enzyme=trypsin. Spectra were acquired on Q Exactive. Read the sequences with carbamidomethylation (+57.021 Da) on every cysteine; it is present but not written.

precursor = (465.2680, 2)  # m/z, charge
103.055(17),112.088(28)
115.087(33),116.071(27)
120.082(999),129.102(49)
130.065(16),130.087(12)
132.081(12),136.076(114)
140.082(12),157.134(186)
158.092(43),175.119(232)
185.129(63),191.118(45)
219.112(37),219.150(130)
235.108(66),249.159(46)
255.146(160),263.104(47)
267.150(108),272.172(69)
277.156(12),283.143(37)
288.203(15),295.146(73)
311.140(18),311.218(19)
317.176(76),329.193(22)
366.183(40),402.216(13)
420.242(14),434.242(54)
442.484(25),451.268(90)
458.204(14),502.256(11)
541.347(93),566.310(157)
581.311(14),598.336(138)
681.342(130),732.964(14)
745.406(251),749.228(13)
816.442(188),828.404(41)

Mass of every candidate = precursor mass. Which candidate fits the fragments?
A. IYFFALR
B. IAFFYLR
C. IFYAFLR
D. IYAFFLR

B. Matched b and y ions: 4 for A, 7 for B, 3 for C and 4 for D.

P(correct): 0.99
Annotation: {"120.082": "immonium F", "745.406": "y5", "175.119": "y1", "816.442": "y6", "157.134": "a2", "598.336": "y4", "136.076": "immonium Y", "267.150": "int. FF-CO", "451.268": "y3", "295.146": "int. FF", "185.129": "b2", "434.242": "y3-NH3", "249.159": "int. YL-CO", "191.118": "int. AF-CO", "158.092": "y1-NH3", "366.183": "int. AFF", "219.112": "int. AF", "283.143": "int. FY-CO", "112.088": "immonium R-NH3", "311.140": "int. FY", "288.203": "y2", "581.311": "y4-NH3", "277.156": "int. YL"}